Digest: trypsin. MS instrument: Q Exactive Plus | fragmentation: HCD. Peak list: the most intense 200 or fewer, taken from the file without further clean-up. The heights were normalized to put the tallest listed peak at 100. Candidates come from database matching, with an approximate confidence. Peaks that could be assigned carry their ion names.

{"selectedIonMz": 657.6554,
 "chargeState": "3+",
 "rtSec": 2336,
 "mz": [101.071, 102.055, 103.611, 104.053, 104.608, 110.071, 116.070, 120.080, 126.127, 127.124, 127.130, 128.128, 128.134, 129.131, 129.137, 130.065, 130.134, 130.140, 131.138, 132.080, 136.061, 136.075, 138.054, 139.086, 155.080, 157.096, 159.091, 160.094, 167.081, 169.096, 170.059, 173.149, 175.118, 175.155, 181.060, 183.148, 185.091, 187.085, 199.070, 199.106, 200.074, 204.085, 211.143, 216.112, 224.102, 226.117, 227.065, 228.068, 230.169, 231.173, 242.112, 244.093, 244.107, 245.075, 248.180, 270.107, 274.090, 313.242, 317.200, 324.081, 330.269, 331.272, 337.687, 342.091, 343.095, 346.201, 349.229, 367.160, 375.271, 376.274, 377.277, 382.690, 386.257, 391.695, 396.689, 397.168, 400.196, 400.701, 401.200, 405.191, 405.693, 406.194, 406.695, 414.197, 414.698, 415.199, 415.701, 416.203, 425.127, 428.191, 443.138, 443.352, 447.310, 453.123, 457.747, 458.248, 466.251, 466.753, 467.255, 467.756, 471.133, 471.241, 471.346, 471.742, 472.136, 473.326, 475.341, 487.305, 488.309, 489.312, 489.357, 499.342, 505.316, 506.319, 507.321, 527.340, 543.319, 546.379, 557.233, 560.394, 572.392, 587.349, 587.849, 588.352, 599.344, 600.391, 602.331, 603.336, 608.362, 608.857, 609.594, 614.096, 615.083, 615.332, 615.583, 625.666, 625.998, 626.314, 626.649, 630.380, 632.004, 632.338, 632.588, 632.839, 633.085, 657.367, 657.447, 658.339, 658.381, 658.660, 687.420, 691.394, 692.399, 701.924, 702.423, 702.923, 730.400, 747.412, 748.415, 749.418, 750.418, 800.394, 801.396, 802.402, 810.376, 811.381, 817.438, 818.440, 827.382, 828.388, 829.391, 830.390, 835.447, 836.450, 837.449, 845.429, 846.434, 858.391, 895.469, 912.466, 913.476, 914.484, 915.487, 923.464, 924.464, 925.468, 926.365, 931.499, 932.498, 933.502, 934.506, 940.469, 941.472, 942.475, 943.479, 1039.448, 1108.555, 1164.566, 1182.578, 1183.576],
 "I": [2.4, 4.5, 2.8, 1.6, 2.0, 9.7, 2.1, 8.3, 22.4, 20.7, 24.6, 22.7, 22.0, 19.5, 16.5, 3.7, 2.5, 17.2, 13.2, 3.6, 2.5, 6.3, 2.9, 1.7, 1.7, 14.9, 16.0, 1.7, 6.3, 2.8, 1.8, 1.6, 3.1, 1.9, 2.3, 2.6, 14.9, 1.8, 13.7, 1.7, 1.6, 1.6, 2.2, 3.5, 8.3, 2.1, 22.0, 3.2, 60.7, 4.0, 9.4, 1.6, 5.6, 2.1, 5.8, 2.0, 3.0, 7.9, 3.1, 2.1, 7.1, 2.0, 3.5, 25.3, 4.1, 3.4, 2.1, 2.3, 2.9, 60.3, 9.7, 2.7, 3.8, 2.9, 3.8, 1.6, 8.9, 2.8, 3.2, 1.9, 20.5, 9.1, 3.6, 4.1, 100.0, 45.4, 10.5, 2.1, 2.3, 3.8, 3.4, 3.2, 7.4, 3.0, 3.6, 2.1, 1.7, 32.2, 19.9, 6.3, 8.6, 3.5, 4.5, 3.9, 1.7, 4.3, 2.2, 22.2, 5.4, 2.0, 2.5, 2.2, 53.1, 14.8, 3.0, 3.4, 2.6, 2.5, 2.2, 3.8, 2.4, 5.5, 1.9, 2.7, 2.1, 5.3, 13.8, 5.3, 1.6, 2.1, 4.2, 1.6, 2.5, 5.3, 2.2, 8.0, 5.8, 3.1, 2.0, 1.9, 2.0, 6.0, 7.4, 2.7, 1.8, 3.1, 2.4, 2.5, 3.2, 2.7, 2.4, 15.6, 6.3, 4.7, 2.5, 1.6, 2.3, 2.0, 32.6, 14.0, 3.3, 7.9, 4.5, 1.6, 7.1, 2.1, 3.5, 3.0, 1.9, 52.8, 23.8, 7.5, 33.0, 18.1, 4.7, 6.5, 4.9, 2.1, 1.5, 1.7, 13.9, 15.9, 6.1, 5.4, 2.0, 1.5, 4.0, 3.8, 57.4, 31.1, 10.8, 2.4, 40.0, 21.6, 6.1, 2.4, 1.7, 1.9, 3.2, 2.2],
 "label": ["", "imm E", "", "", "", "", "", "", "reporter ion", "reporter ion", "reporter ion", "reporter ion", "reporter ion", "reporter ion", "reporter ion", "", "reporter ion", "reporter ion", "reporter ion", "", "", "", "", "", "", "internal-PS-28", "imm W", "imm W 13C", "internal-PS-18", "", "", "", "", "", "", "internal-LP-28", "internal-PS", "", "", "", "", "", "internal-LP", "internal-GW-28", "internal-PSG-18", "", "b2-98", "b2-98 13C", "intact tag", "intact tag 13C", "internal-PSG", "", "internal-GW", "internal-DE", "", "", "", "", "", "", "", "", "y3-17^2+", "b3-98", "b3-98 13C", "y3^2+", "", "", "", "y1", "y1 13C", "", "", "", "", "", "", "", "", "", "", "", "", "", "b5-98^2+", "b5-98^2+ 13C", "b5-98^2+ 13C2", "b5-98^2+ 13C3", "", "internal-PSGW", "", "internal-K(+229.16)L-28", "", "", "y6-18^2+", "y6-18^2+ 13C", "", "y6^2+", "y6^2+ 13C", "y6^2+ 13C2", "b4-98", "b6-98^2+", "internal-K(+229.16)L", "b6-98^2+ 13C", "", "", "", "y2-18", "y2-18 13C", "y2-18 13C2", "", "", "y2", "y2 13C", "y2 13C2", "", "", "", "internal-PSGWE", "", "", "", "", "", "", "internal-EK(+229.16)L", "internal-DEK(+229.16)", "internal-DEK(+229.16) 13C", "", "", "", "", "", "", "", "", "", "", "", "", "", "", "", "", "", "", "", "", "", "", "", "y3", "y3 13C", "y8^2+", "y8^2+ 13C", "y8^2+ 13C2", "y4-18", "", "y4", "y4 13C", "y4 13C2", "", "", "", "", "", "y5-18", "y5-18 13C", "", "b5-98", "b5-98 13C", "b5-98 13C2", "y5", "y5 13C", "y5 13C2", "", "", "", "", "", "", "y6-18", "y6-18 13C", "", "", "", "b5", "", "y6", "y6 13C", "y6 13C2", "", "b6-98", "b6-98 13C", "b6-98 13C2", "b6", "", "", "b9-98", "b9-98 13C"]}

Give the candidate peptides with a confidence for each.
(+42.01)-S(+79.97)DDEK(+229.16)LPSGWEK(+229.16)
Reliability: 99%

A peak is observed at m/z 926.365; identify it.
m/z 926.365, ion b5, the first 5 residues (SDDEK), charge 1+.